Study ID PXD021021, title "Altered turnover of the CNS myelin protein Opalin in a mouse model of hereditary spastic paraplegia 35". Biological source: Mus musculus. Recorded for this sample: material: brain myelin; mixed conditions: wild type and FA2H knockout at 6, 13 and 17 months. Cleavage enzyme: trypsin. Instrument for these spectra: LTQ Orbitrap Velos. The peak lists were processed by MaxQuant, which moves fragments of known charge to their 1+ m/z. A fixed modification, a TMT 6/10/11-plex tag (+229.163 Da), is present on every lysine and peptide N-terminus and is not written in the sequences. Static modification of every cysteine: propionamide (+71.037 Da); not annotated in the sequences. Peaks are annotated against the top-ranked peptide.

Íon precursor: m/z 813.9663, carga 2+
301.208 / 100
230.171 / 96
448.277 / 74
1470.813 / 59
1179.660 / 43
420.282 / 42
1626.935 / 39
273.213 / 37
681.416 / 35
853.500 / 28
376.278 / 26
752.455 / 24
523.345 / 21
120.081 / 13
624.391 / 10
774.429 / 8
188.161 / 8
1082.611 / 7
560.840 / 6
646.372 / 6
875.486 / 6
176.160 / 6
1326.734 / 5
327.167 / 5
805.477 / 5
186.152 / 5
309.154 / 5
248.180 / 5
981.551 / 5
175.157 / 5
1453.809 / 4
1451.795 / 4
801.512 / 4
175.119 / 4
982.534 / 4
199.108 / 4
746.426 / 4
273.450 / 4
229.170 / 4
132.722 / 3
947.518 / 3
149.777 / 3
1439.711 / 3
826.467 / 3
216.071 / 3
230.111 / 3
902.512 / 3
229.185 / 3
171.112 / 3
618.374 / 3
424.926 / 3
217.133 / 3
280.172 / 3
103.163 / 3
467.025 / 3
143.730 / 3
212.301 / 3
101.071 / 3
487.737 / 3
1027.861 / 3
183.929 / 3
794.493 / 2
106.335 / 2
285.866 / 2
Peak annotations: 376.278 y1; 523.345 y2; 624.391 y3; 681.416 y4; 752.455 y5; 853.500 y6; 981.551 y7; 1082.611 y8; 1179.660 y9; 1326.734 y10; 301.208 b1; 448.277 b2; 646.372 b4; 774.429 b5; 875.486 b6; 273.213 a1; 420.282 a2; 1626.935 precursor; 171.112 internal PT-CO; 199.108 internal PT; 327.167 internal PTQ; 101.071 Imm-Q; 120.081 Imm-F; 230.171 whole tag
Shortlist:
1) AFPTQTAGTFK: very strong
Formula: C70[13C]8H121N15[15N]2O20
Calculated mass: 1625.9183 Da
Intensity explained: 76%
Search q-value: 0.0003
Source protein: BAR/IMD domain-containing adapter protein 2 (Baiap2, Q8BKX1)
Position in protein: 478-488
Organism: Mus musculus